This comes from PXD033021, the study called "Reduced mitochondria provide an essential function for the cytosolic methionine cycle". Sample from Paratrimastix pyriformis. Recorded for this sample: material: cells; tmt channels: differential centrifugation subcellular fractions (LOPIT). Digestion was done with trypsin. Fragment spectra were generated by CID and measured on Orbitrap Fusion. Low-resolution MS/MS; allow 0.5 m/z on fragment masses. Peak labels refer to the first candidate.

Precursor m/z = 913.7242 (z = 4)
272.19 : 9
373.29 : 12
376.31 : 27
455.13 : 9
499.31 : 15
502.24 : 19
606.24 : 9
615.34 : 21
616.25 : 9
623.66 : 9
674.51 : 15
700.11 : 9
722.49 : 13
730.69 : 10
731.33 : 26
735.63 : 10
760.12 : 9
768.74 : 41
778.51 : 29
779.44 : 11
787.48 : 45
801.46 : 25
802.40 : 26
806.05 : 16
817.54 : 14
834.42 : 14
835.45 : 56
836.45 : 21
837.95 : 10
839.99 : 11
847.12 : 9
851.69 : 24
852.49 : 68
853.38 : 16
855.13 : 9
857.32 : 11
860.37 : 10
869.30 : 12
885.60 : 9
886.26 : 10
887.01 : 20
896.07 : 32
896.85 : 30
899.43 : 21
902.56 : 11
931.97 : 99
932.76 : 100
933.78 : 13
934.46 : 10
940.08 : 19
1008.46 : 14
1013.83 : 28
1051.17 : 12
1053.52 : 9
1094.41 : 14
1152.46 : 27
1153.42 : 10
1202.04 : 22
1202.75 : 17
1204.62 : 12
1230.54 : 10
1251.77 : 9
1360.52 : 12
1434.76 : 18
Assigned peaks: 272.19 y2, 373.29 y3, 502.24 y4, 615.34 y5, 835.45 y7, 934.46 y8, 847.12 y15++, 787.48 b3, 674.51 b8++, 931.97 b12++, 616.25 y5 iso1, 836.45 y7 iso1
Interpretation: [TMT6plex]-K[TMT6plex]EAC[Carbamidomethyl]EAVTILEC[Carbamidomethyl]PPM[Oxidation]VVC[Carbamidomethyl]GVVGYIETPR
Confidence: 0.99
Elemental formula: C153[13C]8H265N37[15N]2O48S4
Theoretical neutral mass: 3650.8586 Da
Precursor error: +2.5 ppm
Backbone bonds with an ion: 10 of 27
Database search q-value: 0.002
From protein: 60S ribosomal protein L3 (PAPYR_9099, A0ABQ8UBZ4)
Species: Paratrimastix pyriformis
Measured neutral mass: 3650.868 Da
Residues the ladder does not order: K1-A3, C4-T8, I9-C12, P14-V20, G22-Y23, P27-R28